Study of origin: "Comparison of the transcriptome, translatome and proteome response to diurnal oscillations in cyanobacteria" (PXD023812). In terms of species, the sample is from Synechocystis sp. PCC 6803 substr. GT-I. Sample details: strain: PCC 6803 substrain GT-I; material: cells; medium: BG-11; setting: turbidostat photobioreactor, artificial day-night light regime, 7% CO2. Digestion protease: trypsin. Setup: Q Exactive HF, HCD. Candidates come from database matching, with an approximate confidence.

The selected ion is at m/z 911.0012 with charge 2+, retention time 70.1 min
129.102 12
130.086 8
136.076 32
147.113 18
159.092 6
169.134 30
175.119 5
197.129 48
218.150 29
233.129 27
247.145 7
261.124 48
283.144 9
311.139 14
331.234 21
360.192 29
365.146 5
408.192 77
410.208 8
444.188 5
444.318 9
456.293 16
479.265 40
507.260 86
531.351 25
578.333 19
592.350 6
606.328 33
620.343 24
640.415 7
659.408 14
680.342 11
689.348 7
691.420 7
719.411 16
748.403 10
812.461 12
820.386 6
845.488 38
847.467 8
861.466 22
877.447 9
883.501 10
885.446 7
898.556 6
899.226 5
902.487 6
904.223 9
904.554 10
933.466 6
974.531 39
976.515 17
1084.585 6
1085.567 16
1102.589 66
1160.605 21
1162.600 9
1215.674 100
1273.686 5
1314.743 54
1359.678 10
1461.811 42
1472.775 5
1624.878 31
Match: VPYFVLQEWQSLLAK
Estimated confidence: 0.99
Mods: none
Elemental formula: C89H133N19O22
Calculated monoisotopic mass: 1819.9873 Da
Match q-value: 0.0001
Source protein: Slr1260 protein (slr1260, P73800)
Protein positions: 160-174
Precursor neutral mass: 1819.988 Da
Residues whose order the peaks leave open: none
Peak identities: y1-H2O = 129.102; y1-NH3 = 130.086; immonium Y = 136.076; y1 = 147.113; immonium W = 159.092; a2 = 169.134; b2 = 197.129; y2 = 218.150; internal-PY-CO = 233.129; internal-FV = 247.145; internal-PY = 261.124; internal-YF-CO = 283.144; internal-YF = 311.139; y3 = 331.234; b3 = 360.192; internal-PYF = 408.192; internal-YFV = 410.208; internal-QEW = 444.188; y4 = 444.318; a4 = 479.265; b4 = 507.260; y5 = 531.351; a5 = 578.333; b5 = 606.328; internal-PYFVL = 620.343; y6 = 659.408; a6 = 691.420; b6 = 719.411; internal-PYFVLQ = 748.403; y7 = 845.488; b7 = 847.467; y14 2+ = 861.466; parent-NH3 2+ = 902.487; y8 = 974.531; b8 = 976.515; y9-H2O = 1084.585; y9-NH3 = 1085.567; y9 = 1102.589; b9 = 1162.600; y10 = 1215.674; y11 = 1314.743; b11-H2O = 1359.678; y12 = 1461.811; y13 = 1624.878